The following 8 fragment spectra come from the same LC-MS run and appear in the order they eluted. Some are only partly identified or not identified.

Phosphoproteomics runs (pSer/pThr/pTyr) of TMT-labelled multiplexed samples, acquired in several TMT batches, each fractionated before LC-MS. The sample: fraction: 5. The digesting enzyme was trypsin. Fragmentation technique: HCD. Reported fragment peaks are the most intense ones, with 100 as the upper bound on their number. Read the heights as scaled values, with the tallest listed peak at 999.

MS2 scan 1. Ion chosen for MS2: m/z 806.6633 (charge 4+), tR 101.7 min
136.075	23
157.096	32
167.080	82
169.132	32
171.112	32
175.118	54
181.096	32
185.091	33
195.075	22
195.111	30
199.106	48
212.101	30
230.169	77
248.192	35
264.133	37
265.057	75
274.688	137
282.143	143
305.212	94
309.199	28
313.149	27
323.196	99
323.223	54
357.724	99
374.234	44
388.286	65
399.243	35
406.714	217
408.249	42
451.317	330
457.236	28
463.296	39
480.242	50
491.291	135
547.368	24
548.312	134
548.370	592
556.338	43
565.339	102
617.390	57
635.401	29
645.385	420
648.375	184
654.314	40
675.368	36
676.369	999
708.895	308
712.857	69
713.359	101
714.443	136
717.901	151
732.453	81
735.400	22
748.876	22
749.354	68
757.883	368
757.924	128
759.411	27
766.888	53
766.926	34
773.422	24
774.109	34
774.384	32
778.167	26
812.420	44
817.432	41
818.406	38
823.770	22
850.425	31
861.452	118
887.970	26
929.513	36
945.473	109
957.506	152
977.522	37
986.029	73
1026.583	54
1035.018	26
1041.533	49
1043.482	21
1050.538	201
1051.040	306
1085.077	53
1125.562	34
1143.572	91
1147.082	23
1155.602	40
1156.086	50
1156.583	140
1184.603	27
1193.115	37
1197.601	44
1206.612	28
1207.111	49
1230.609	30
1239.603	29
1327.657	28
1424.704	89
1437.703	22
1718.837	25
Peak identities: 451.317 -> y1; 548.370 -> y2; 274.688 -> y2++; 812.420 -> y4; 406.714 -> y4++; 457.236 -> y5++; 1035.018 -> y16++; 491.291 -> b1; 548.312 -> b2; 676.369 -> b3; 773.422 -> b4; 957.506 -> b6; 1155.602 -> b8; 1050.538 -> b17++; 1156.086 -> b19++; 1206.612 -> b20++; 617.390 -> y3-H3PO4; 309.199 -> y3-H3PO4++; 714.443 -> y4-H3PO4; 357.724 -> y4-H3PO4++; 408.249 -> y5-H3PO4++; 1026.583 -> y7-H3PO4; 887.970 -> y14-H3PO4++; 986.029 -> y16-H3PO4++; 1085.077 -> y18-H3PO4++; 1125.562 -> y18-NH3++; 1041.533 -> b17-H2O++; 1147.082 -> b19-H2O++; 1197.601 -> b20-H2O++; 463.296 -> a1; 648.375 -> a3; 929.513 -> a6; 157.096 -> int PS-CO; 167.080 -> int PS-H2O; 171.112 -> int PT-CO; 181.096 -> int PT-H2O; 185.091 -> int PS; 195.111 -> int PP; 199.106 -> int PT; 212.101 -> int PN; 264.133 -> int PPS-H2O; 265.057 -> int PS(+79.97); 282.143 -> int PPS; 313.149 -> int PNT; 480.242 -> int PPSPT; 305.212 -> whole tag; 1051.040 -> b17++ isotope; 1207.111 -> b20++ isotope
Match: (+304.21)-WGQPPSPTPVPRPPDADPNTPS(+79.97)PK(+304.21), near certain, 99%
Share of listed intensity explained: 59%

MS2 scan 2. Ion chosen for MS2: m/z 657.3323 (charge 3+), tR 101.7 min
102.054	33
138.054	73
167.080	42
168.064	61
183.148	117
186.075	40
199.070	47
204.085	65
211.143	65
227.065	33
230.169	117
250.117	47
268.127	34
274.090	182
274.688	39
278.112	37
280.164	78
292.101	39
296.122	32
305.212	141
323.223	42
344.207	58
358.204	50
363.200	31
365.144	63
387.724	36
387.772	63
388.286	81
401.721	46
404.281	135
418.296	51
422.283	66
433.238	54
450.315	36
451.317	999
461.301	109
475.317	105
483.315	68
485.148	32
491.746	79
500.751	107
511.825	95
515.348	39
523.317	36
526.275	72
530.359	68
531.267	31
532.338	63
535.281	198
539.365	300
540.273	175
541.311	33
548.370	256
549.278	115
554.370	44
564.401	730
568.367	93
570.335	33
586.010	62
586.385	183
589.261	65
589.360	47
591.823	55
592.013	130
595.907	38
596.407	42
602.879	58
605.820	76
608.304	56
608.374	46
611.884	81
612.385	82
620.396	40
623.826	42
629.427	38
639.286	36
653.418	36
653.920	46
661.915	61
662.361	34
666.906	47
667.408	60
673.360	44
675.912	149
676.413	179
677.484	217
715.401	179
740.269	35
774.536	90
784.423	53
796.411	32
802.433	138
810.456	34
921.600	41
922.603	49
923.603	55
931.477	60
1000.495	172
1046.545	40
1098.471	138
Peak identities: 451.317 -> y1; 564.401 -> y2; 677.484 -> y3; 774.536 -> y4; 387.772 -> y4++; 404.281 -> b1; 475.317 -> b2; 532.338 -> b3; 589.360 -> b4; 422.283 -> y5-H3PO4++; 715.401 -> b6-H3PO4; 802.433 -> b7-H3PO4; 931.477 -> b8-H3PO4; 1098.471 -> b9-H3PO4; 102.054 -> imm. E; 305.212 -> whole tag
Match: (+304.21)-VAGGS(+79.97)GSES(+79.97)PLLK(+304.21), very likely, 90% or (+304.21)-VAGGSGS(+79.97)ES(+79.97)PLLK(+304.21), long shot, 5%
Share of listed intensity explained: 35%

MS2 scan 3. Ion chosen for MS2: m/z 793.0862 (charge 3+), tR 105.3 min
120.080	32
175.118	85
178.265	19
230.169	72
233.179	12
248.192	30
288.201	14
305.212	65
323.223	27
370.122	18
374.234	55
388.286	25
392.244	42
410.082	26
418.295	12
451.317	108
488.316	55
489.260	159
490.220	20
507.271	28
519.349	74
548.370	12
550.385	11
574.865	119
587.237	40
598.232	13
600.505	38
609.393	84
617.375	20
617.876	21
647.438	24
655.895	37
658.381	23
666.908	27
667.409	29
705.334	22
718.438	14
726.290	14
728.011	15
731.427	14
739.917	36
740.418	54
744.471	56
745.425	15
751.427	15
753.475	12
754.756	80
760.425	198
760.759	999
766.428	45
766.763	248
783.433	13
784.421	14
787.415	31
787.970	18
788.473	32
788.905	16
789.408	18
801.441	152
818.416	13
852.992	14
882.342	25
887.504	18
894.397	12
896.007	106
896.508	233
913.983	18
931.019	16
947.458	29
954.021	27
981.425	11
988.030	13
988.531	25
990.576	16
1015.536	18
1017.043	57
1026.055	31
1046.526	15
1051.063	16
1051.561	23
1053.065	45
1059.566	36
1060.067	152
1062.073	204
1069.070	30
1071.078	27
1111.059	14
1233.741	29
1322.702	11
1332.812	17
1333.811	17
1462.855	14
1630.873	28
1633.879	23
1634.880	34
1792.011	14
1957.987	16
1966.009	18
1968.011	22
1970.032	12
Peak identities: 175.118 -> y1; 288.201 -> y2; 488.316 -> y4; 801.441 -> y7; 1233.741 -> y8; 617.375 -> y8++; 1332.812 -> y9; 666.908 -> y9++; 731.427 -> y10++; 787.970 -> y11++; 392.244 -> b1; 507.271 -> b2; 788.905 -> b8++; 783.433 -> y7-H2O; 784.421 -> y7-NH3; 489.260 -> b2-H2O; 705.334 -> b4-H3PO4; 818.416 -> b5-H3PO4; 947.458 -> b6-H3PO4; 1046.526 -> b7-H3PO4; 739.917 -> b8-H3PO4++; 760.425 -> precursor-H3PO4+++; 787.415 -> precursor-NH3+++; 305.212 -> whole tag; 617.876 -> y8++ isotope; 667.409 -> y9++ isotope; 740.418 -> b8-H3PO4++ isotope; 788.473 -> y11++ isotope; 789.408 -> b8++ isotope; 1333.811 -> y9 isotope
Match: (+304.21)-SDS(+79.97)ELEVK(+304.21)PSESLLR, toss-up, 50% or (+304.21)-S(+79.97)DSELEVK(+304.21)PSESLLR, toss-up, 40%

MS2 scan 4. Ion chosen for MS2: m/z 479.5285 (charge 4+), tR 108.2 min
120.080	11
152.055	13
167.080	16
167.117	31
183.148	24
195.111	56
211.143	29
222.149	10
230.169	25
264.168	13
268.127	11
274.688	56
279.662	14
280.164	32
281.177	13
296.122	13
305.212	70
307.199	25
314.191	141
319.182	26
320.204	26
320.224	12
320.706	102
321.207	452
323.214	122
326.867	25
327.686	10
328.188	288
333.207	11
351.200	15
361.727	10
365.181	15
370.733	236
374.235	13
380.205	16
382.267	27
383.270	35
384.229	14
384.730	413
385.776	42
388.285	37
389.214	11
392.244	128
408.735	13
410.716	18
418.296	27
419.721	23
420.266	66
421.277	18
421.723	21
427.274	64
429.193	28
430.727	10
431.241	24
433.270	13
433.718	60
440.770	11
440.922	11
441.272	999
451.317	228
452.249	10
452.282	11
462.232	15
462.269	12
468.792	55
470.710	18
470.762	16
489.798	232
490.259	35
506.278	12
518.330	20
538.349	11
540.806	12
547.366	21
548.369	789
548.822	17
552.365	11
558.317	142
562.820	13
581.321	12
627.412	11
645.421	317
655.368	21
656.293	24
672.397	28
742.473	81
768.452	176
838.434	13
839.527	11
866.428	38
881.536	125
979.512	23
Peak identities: 451.317 -> y1; 548.369 -> y2; 274.688 -> y2++; 645.421 -> y3; 323.214 -> y3++; 742.473 -> y4; 839.527 -> y5; 420.266 -> y5++; 468.792 -> y6++; 392.244 -> b1; 656.293 -> b3; 866.428 -> b5; 979.512 -> b6; 627.412 -> y3-H2O; 558.317 -> b3-H3PO4; 655.368 -> b4-H3PO4; 768.452 -> b5-H3PO4; 881.536 -> b6-H3PO4; 838.434 -> a5; 389.214 -> int PPPP; 421.277 -> int PLLP; 518.330 -> int PLLPP; 305.212 -> whole tag
Match: (+304.21)-SPS(+79.97)PLLPPPPPK(+304.21), very likely, 95%
Share of listed intensity explained: 38%

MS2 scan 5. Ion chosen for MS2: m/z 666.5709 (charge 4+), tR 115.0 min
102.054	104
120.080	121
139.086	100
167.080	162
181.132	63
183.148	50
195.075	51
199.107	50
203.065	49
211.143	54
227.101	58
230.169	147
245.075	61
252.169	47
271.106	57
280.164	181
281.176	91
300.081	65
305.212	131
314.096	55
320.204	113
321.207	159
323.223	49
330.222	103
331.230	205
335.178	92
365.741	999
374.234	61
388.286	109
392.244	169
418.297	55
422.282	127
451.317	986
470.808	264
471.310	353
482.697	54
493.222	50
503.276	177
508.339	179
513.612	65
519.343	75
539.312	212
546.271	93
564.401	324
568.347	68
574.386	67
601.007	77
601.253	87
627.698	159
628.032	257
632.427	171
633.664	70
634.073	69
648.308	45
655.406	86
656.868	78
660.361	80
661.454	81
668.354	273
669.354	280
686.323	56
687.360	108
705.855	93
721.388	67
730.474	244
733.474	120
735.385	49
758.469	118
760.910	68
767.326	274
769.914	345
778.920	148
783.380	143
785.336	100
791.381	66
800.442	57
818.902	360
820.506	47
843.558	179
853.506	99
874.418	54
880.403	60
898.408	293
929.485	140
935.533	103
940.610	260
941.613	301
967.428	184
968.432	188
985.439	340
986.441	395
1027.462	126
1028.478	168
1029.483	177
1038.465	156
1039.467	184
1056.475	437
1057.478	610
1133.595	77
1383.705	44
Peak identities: 451.317 -> y1; 508.339 -> y2; 655.406 -> y3; 853.506 -> y5; 705.855 -> y9++; 818.902 -> y11++; 546.271 -> y11+++; 601.253 -> b2; 785.336 -> b4; 1027.462 -> b6; 656.868 -> y9-H3PO4++; 721.388 -> y10-H3PO4++; 769.914 -> y11-H3PO4++; 874.418 -> y12-H2O++; 503.276 -> b2-H3PO4; 687.360 -> b4-H3PO4; 767.326 -> b4-H2O; 800.442 -> b5-H3PO4; 880.403 -> b5-H2O; 929.485 -> b6-H3PO4; 1029.483 -> b15-H3PO4++; 102.054 -> imm. E; 120.080 -> imm. F; 305.212 -> whole tag
Match: (+304.21)-S(+79.97)EPSLEPESFRS(+79.97)PTFGK(+304.21), toss-up, 60% or (+304.21)-S(+79.97)EPSLEPES(+79.97)FRSPTFGK(+304.21), long shot, 15%

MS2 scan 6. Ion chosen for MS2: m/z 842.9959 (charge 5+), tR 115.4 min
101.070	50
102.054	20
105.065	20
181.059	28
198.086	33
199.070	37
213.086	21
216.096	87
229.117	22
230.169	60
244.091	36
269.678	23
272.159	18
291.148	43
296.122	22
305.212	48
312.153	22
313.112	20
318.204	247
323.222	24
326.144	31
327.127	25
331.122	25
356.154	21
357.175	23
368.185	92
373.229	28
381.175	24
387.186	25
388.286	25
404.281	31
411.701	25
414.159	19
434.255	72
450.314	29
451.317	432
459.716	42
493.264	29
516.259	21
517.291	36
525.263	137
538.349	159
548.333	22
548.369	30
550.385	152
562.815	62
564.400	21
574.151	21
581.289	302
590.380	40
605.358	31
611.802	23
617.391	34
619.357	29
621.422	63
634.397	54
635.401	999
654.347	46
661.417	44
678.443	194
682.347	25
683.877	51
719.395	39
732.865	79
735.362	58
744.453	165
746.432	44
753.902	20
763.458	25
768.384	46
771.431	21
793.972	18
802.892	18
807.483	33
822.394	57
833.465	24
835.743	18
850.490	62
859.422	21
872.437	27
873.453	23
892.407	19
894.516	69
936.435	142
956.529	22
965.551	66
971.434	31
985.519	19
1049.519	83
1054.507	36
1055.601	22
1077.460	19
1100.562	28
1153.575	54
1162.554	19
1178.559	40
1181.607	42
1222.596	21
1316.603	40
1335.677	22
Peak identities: 451.317 -> y1; 538.349 -> y2; 269.678 -> y2++; 635.401 -> y3; 318.204 -> y3++; 763.458 -> y4; 850.490 -> y5; 434.255 -> b1; 581.289 -> b2; 735.362 -> b4; 822.394 -> b5; 936.435 -> b6; 1049.519 -> b7; 1178.559 -> b8; 617.391 -> y3-H2O; 746.432 -> y4-NH3; 373.229 -> y4-H2O++; 833.465 -> y5-NH3; 517.291 -> b2-CH4SO; 872.437 -> b6-CH4SO; 985.519 -> b7-CH4SO; 1077.460 -> b16-H3PO4++; 198.086 -> int QS-H2O; 216.096 -> int QS; 229.117 -> int EV; 244.091 -> int DQ; 272.159 -> int LSA; 313.112 -> int DQS-H2O; 331.122 -> int DQS; 356.154 -> int PGSN; 357.175 -> int NIE; 387.186 -> int SALD; 101.070 -> imm. Q; 102.054 -> imm. E; 305.212 -> whole tag
Match: (+304.21)-EM(+15.99)PGSNIES(+79.97)S(+79.97)PEVEERPAVLSALDQSQSQPSK(+304.21), toss-up, 40% or (+304.21)-EM(+15.99)PGSNIESS(+79.97)PEVEERPAVLSALDQS(+79.97)QSQPSK(+304.21), long shot, 15% or (+304.21)-EM(+15.99)PGSNIESS(+79.97)PEVEERPAVLS(+79.97)ALDQSQSQPSK(+304.21), long shot, 15%

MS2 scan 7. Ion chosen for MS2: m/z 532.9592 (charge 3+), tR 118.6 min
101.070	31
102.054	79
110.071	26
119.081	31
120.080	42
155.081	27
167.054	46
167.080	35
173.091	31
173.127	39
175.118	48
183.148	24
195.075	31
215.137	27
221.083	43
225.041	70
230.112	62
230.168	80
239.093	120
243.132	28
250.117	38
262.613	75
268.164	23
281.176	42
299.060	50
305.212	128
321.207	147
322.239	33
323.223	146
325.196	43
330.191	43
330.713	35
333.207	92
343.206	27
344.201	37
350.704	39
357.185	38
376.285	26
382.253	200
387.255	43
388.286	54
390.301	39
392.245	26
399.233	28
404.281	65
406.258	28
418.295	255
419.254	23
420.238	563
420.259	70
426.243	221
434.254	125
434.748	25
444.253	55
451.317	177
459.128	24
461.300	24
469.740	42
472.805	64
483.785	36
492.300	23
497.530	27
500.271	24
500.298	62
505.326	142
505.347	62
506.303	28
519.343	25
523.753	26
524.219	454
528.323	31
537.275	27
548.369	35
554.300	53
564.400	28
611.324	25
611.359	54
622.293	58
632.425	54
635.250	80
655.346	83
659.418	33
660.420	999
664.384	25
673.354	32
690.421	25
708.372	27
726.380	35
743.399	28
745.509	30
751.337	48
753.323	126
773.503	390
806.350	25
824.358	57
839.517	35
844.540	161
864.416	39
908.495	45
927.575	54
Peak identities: 524.219 -> y4; 262.613 -> y4++; 753.323 -> y6; 824.358 -> y7; 418.295 -> b1; 660.420 -> b3; 773.503 -> b4; 844.540 -> b5; 102.054 -> y1-H3PO4; 426.243 -> y4-H3PO4; 554.300 -> y5-H3PO4; 635.250 -> y5-NH3; 655.346 -> y6-H3PO4; 726.380 -> y7-H3PO4; 806.350 -> y7-H2O; 420.238 -> y8-H3PO4++; 927.575 -> b6-H2O; 690.421 -> b10-H2O++; 390.301 -> a1; 632.425 -> a3; 745.509 -> a4; 500.298 -> precursor-H3PO4+++; 155.081 -> int AT-H2O; 173.091 -> int AT; 215.137 -> int LE-CO; 230.112 -> int TQ; 243.132 -> int LE; 325.196 -> int PAR; 101.070 -> imm. Q; 305.212 -> whole tag
Match: (+304.21)-LLELATQPART(+79.97), very likely, 95%
Share of listed intensity explained: 55%

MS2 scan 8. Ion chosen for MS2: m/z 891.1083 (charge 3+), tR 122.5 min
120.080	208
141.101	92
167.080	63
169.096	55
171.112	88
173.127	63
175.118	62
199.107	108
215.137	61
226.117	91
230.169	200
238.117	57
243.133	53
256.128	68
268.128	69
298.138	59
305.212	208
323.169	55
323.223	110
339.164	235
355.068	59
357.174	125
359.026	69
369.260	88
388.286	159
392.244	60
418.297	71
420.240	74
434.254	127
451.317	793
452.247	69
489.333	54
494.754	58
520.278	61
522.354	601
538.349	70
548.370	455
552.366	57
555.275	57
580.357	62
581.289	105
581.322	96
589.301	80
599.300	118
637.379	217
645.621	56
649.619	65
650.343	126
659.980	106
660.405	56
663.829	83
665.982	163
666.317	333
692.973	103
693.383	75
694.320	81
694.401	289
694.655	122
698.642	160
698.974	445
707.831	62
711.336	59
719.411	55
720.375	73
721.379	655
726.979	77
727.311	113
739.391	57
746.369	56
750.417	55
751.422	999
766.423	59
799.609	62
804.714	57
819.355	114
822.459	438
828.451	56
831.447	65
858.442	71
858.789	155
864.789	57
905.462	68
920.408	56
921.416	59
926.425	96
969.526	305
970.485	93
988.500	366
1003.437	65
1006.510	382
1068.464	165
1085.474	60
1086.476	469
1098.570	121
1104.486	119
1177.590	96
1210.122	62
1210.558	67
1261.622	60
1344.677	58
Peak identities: 451.317 -> y1; 522.354 -> y2; 637.379 -> y3; 694.401 -> y4; 751.422 -> y5; 822.459 -> y6; 969.526 -> y7; 1098.570 -> y8; 434.254 -> b1; 581.322 -> b2; 819.355 -> b4; 1003.437 -> b6; 1104.486 -> b7; 650.343 -> b3-H3PO4; 721.379 -> b4-H3PO4; 905.462 -> b6-H3PO4; 1006.510 -> b7-H3PO4; 1086.476 -> b7-H2O; 1261.622 -> b10-H3PO4; 858.442 -> precursor-H3PO4+++; 141.101 -> int AP-CO; 169.096 -> int AP; 171.112 -> int TP-CO; 199.107 -> int TP; 215.137 -> int TL; 238.117 -> int APS-H2O; 243.133 -> int LE; 256.128 -> int APS; 357.174 -> int APST; 599.300 -> int PTGTLE; 120.080 -> imm. F; 305.212 -> whole tag
Match: (+304.21)-EFS(+79.97)APSTPTGTLEFAGGDAK(+304.21), very likely, 95%
Share of listed intensity explained: 52%